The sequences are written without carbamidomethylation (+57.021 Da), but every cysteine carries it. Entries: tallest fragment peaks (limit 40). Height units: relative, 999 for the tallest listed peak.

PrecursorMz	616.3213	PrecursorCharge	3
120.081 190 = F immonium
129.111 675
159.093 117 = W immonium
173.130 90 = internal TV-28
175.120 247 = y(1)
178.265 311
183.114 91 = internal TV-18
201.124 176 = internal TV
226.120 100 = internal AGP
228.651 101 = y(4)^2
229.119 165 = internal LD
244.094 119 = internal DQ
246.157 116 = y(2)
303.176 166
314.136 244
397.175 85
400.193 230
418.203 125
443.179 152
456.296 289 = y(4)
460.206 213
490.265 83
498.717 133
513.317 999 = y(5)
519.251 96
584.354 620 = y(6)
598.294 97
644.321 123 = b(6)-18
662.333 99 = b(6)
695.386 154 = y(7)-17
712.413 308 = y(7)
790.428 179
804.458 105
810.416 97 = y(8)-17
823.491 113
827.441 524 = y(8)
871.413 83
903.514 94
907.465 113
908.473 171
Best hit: WGTVAFASSLDQAGPIAR (0.90)
Precursor error: +2.6 ppm
Share of listed intensity explained: 58%
Cleavages seen: 8 of 17
Taxon: Rhizobium etli
Precursor neutral mass: 1845.942 Da
Residues whose order the peaks leave open: W1-F6, A7-L10, P15-I16

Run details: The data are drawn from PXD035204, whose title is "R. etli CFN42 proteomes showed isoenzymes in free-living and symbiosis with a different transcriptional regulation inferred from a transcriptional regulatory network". The sample analysed here came from Rhizobium etli CFN 42. Conditions of this sample: strain: CFN42; material: bacteroids from root nodules; setting: symbiosis with Phaseolus vulgaris; time: 18 days post-inoculation. The digestion used trypsin. Spectra were recorded on LTQ using HCD fragmentation.